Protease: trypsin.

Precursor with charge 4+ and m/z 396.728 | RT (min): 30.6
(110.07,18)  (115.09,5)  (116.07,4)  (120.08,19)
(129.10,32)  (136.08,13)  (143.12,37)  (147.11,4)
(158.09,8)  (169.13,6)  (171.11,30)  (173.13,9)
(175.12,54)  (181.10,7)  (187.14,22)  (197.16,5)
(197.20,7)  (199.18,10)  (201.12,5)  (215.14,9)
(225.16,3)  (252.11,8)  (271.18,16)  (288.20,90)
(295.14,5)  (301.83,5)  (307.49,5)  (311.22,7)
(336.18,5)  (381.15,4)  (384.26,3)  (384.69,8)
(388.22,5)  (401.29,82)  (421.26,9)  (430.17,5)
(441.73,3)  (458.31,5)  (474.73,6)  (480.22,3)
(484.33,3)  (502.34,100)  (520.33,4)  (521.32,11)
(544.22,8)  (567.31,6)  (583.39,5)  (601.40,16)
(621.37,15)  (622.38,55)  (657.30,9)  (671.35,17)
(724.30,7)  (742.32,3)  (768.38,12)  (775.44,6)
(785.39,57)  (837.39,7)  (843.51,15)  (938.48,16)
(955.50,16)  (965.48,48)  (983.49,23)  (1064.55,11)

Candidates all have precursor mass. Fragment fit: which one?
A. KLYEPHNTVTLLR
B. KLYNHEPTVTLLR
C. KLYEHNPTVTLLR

Option C. For the b and y ions, the match counts are 7 for A, 8 for B and 10 for C.

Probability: 99%
Fragment annotation: {"imm H": 110.07, "imm Y": 136.08, "y1-NH3": 158.09, "internal TV-CO": 173.13, "y1": 175.12, "internal TL-CO": 187.14, "internal TV": 201.12, "internal TL": 215.14, "b2-NH3": 225.16, "internal HN": 252.11, "y2-NH3": 271.18, "y2": 288.20, "b5^2+": 336.18, "internal EHN": 381.15, "y3-NH3": 384.26, "b6-NH3^2+": 384.69, "b3-NH3": 388.22, "y3": 401.29, "internal YEH": 430.17, "b7^2+": 441.73, "y4-H2O": 484.33, "y4": 502.34, "internal YEHN": 544.22, "y5-H2O": 583.39, "y5": 601.40, "b5": 671.35, "b6": 785.39, "a8": 955.50, "b8-H2O": 965.48, "b8": 983.49, "b9-H2O": 1064.55}